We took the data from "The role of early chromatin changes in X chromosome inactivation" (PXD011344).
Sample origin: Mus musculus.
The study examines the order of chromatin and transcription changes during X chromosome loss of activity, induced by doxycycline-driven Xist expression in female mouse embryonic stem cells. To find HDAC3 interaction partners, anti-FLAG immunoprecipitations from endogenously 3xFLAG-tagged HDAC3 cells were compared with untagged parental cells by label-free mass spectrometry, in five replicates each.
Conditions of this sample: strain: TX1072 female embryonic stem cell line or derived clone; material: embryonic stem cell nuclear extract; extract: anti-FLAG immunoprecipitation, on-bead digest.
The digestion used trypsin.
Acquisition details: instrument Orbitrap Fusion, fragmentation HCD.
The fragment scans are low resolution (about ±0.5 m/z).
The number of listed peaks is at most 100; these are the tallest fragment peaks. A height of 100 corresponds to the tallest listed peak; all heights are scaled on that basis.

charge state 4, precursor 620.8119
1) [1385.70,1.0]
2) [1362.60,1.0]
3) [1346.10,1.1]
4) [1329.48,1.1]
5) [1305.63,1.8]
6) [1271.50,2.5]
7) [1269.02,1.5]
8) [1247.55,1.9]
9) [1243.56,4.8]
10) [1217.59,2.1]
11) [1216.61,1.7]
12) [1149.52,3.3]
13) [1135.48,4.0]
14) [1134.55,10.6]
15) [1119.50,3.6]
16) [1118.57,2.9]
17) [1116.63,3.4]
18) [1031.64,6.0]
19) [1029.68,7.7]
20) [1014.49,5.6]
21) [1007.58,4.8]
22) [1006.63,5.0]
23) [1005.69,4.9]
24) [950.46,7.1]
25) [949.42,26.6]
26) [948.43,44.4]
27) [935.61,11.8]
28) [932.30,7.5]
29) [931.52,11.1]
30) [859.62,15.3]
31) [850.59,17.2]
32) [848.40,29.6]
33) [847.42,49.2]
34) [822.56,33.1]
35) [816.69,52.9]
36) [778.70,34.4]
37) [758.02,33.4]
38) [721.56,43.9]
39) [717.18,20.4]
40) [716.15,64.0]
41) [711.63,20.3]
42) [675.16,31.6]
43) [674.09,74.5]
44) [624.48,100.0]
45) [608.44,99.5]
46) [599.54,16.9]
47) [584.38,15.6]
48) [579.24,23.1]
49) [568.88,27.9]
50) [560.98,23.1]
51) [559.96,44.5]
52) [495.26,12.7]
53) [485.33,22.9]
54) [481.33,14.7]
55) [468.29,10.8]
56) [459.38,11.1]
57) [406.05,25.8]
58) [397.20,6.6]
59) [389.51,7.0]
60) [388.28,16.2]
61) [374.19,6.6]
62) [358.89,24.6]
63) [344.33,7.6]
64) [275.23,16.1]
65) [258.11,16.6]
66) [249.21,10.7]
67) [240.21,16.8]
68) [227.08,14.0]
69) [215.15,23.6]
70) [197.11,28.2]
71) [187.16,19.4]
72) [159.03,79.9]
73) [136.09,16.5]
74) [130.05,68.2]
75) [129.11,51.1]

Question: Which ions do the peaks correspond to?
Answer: b12²⁺ (624.48); immonium W (159.03); b13²⁺ (674.09); b2²⁺ or y1-NH3 (130.05); y1-H2O (129.11); y7 or b8 (847.42); b11²⁺ (559.96); y8 (948.43); b14-H2O²⁺ (758.02); y8 iso1 (949.42); b4 (485.33); b2-H2O (240.21); b2 (258.11); y3 (388.28); y2 (275.23); y8-NH3 (931.52); y9 (1134.55); y9 iso1 (1135.48); b11 (1119.50); y9-H2O (1116.63); b12 (1247.55)

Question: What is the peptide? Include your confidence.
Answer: KEQVPAGHSQGQVWTGDTWIQK - 99%

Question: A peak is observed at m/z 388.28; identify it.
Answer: Peak at m/z 388.28, assigned y3: the last 3 residues (IQK), charge 1+.

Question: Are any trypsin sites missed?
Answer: 1, C-terminal to K1.

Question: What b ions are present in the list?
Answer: b2, b4, b11, b12 and b13.

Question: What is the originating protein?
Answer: Inactive tyrosine-protein kinase PRAG1 (Prag1, Q571I4), residues 411 to 432.